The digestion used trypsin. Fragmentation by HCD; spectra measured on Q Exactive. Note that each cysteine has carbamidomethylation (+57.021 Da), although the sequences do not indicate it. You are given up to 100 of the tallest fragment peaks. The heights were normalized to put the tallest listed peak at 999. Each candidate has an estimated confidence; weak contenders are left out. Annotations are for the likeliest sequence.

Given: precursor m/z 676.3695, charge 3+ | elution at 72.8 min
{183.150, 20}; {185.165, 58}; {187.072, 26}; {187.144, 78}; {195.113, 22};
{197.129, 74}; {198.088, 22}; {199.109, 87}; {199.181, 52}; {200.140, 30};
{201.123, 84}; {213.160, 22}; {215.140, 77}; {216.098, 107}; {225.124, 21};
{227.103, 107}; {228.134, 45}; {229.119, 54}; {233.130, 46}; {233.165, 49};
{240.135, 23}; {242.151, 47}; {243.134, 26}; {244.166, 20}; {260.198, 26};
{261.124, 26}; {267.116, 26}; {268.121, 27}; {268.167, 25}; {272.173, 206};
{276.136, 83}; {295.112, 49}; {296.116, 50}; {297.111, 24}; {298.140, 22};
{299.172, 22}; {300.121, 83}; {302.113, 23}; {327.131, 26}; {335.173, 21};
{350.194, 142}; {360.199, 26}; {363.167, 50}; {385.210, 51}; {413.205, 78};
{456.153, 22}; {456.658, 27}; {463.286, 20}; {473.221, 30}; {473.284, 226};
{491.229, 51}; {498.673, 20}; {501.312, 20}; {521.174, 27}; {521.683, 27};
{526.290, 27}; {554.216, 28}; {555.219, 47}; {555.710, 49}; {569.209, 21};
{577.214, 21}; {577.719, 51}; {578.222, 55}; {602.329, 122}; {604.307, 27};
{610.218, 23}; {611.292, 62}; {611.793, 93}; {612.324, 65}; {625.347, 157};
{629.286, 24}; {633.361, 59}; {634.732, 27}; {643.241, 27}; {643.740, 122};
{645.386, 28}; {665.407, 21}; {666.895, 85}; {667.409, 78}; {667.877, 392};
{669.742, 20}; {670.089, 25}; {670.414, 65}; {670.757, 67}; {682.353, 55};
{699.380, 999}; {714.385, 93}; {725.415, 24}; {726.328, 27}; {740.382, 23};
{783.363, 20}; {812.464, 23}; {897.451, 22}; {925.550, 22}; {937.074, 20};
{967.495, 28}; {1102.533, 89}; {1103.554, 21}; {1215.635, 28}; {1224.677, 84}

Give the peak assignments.
198.088 b3-H2O, 199.109 internal PE-CO, 200.140 internal AK, 201.123 internal DL-CO, 215.140 internal EL-CO, 216.098 b3, 225.124 internal EL-H2O, 227.103 internal PE, 229.119 internal DL, 242.151 internal QI, 243.134 internal EL, 276.136 internal FQ, 299.172 internal LQG, 300.121 internal PSD, 335.173 a4, 350.194 y6(2+), 360.199 y3, 363.167 b4, 413.205 internal PSDL, 473.221 b5-H2O, 473.284 y4, 491.229 b5, 526.290 internal PSDLI, 602.329 y5, 604.307 b6, 667.877 y12-H2O(2+), 682.353 y6-NH3, 699.380 y6, 812.464 y7, 925.550 y8, 1215.635 b12

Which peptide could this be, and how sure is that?
SGAFQIAKPSDLIPELQGR
Posterior probability: 0.99